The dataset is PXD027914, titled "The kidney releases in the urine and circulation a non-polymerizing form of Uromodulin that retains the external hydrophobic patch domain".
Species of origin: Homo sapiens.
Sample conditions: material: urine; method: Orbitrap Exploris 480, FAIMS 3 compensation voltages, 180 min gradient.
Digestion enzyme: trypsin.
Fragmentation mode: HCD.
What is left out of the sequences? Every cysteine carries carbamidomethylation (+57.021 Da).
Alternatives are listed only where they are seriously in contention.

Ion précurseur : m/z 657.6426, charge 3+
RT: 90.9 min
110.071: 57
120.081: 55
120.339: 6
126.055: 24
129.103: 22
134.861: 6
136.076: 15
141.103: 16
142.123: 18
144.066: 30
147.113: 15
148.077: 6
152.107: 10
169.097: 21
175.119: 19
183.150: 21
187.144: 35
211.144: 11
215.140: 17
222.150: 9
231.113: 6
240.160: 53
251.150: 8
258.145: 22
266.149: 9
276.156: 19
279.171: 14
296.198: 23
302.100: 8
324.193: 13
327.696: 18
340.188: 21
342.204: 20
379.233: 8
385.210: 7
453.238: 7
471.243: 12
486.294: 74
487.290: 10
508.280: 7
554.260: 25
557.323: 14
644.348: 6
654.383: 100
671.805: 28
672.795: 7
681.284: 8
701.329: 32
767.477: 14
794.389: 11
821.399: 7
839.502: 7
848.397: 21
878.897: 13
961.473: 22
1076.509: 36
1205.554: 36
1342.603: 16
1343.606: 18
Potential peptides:
1. LTDGELHEDLFFYSER | 0.99
Chemical formula: C89H127N21O30 | Monoisotopic mass: 1969.9058 Da | Matched intensity: 38% | Bond coverage: 9 of 15 | Protein match: Anthrax toxin receptor 1 (ANTXR1, Q9H6X2) | Organism: Homo sapiens | Peptide ends: one end was not made by the enzyme | Residues the ladder does not order: L1-T2, D3-L6, Y13-E15
Explained peaks:
110.071,H immonium
120.081,F immonium
136.076,Y immonium
175.119,y1
187.144,a2
215.140,b2
302.100,internal-DGE
554.260,y4
671.805,y10(2+)
701.329,y5
848.397,y6
878.897,y14(2+)
961.473,y7
1076.509,y8
1205.554,y9
1342.603,y10
1343.606,y10 M+1